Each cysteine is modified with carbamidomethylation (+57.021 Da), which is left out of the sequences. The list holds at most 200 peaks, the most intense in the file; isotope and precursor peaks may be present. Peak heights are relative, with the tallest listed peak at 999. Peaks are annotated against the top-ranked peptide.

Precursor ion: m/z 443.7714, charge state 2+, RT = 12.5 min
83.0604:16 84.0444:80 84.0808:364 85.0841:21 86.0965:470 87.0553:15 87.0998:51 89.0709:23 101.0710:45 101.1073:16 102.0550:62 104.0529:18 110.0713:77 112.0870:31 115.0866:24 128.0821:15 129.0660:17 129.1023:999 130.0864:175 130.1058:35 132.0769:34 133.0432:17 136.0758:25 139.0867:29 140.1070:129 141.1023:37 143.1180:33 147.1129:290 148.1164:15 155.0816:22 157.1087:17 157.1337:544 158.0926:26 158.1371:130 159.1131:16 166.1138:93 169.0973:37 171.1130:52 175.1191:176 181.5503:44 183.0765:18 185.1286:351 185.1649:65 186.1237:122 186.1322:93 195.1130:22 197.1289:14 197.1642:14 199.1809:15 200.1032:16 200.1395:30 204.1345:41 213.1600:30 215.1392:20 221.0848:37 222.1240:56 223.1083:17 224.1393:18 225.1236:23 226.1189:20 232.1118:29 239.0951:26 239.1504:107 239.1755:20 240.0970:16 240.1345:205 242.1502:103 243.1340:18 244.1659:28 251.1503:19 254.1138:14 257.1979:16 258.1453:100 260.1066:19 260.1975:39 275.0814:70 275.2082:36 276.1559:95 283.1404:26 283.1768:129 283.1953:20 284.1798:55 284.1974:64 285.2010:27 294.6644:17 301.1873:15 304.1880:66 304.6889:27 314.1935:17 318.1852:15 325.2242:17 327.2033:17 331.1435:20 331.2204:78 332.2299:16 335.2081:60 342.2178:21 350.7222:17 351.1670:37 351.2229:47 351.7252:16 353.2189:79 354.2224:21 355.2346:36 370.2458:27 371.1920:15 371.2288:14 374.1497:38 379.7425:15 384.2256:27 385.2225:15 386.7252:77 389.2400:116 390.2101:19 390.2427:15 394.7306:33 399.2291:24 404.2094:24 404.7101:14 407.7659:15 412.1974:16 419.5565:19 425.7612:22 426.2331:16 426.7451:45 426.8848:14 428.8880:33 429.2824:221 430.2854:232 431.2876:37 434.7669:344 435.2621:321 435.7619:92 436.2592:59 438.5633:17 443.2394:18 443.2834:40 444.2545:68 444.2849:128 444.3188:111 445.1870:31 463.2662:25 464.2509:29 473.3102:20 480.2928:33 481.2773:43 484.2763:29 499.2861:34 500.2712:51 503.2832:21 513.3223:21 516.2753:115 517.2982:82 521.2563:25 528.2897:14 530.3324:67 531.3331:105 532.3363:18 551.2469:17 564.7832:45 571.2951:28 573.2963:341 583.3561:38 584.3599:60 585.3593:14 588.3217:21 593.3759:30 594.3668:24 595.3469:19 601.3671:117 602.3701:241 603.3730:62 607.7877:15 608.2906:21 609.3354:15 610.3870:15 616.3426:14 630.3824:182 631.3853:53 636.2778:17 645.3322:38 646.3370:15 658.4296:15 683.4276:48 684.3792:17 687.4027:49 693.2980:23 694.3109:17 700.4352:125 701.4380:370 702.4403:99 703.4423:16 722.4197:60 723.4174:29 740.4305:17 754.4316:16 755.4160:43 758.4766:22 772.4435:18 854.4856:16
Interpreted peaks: imm E-H2O (84.0444), imm K-NH3 (84.0808), imm K-NH3 13C (85.0841), imm L/I (86.0965), imm L/I 13C (87.0998), a1 (101.0710), imm K (101.1073), imm E (102.0550), y1-H2O (129.1023), y1-NH3 (130.0864), y1-H2O 13C (130.1058), y1 (147.1129), y1 13C (148.1164), b2-H2O (239.1504), b2-NH3 (240.1345), y2-H2O (258.1453), y2 (276.1559), b3-NH3 (353.2189), b3-NH3 13C (354.2224), int. LQL (355.2346), b3 (370.2458), int. QLE (371.1920), y3-H2O (371.2288), y6++ (379.7425), y3 (389.2400), y3 13C (390.2427), p-H2O++ (434.7669), p-NH3++ (435.2621), p-NH3++ 13C (435.7619), p-NH3++ 13C2 (436.2592), b4-H2O (480.2928), b4-NH3 (481.2773), int. LQLE (484.2763), y4-H2O (499.2861), y4-NH3 (500.2712), y4 (517.2982), b5-H2O (593.3759), b5-NH3 (594.3668), y5 (630.3824), y5 13C (631.3853), b6-H2O (722.4197), b6-H2O 13C (723.4174), b6 (740.4305), y6 (758.4766)
Interpretation: QKLQLEK
How sure: strong, 85%
Competing matches: something else (very weak, 15%)
Modifications: none; Molecular formula: C39H71N11O12; Explained intensity: 39%; Measured neutral mass: 885.528 Da

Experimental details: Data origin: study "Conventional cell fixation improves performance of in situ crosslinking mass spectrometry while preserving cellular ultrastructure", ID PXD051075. Species listed for the study: Escherichia coli and Homo sapiens. The sample: strain: A549; material: cells; treatment: no fixation; dose: 1 mM labeling reagent; time: 30 min labeling; medium: Ham's F-12K with 10% FBS. The protease here was trypsin. Instrument and fragmentation method: Orbitrap Eclipse, HCD.